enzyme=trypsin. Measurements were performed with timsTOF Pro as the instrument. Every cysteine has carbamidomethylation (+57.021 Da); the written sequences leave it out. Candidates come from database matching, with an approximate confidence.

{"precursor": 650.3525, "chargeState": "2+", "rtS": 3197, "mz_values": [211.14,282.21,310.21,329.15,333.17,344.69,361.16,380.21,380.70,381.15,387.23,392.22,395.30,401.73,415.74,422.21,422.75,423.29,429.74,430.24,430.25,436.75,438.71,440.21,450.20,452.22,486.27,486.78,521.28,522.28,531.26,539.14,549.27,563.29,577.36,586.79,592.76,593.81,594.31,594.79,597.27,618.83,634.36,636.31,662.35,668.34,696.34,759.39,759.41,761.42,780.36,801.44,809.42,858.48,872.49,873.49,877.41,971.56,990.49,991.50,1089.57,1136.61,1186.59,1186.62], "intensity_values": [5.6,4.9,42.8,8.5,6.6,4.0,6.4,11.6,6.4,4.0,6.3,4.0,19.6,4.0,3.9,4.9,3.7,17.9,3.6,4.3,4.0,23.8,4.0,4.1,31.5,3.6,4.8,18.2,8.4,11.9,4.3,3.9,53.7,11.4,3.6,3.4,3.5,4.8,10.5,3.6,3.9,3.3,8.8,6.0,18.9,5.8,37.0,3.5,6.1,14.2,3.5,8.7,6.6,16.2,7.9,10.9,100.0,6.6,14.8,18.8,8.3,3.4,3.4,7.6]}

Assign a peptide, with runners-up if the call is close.
LPVIPGSHAVFY
Confidence: confident
Not ruled out: none

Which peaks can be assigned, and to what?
{"a3": 282.21, "b3": 310.21, "y2": 329.15, "b8-H2O++": 392.22, "a4": 395.30, "b4": 423.29, "b9++": 436.75, "int PGSHA": 450.20, "b10++": 486.27, "int PGSHAV": 549.27, "b6": 577.36, "y11++": 593.81, "y5": 636.31, "y7": 780.36, "b8": 801.44, "b9": 872.49, "y8": 877.41, "b10": 971.56, "y9": 990.49, "y10": 1089.57, "y11": 1186.62}

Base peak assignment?
That peak, m/z 877.41, is y8: the last 8 residues (PGSHAVFY), charge 1+.

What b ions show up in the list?
b3, b4, b6, b8, b9 and b10.

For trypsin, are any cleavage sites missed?
Missed cleavages: none.

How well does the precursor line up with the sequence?
That is an error of -9.1 ppm, since the calculated m/z is 650.3584.